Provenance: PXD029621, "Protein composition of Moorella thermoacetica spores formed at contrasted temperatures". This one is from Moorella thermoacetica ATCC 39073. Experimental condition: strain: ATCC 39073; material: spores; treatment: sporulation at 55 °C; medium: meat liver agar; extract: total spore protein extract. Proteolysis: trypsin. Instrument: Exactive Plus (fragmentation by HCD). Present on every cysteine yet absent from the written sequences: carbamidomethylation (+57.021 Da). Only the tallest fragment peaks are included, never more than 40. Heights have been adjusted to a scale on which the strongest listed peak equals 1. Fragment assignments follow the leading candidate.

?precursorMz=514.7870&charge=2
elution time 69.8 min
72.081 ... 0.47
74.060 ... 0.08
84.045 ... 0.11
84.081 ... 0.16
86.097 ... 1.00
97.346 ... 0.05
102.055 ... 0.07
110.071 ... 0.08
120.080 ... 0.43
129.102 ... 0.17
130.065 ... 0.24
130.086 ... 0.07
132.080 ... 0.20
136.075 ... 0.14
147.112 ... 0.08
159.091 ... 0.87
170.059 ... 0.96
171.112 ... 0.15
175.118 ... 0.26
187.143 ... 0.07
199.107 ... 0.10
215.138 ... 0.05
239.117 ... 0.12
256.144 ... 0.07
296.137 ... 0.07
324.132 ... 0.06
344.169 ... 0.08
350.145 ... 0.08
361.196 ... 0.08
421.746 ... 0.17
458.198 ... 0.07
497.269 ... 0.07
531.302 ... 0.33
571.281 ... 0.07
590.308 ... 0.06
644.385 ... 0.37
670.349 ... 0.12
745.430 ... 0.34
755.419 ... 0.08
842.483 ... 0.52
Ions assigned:
74.060 immonium T
86.097 immonium L/I
159.091 immonium W
171.112 int LG
175.118 y1
187.143 int TL-CO
199.107 int PT
215.138 int TL
256.144 a2
344.169 y2-NH3
361.196 y2
421.746 y7++
531.302 y4
644.385 y5
745.430 y6
842.483 y7
Peptide: WPTLGIWR [0.99]
Calculated monoisotopic mass: 1027.5603 Da | Bonds covered: 6 of 7 | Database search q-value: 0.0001 | From protein: Uncharacterized protein (Maut_01911, A0A1D7XBR1) | Species: Neomoorella thermoacetica | Observed mass: 1027.559 Da | Stretches of unproven order: G5-I6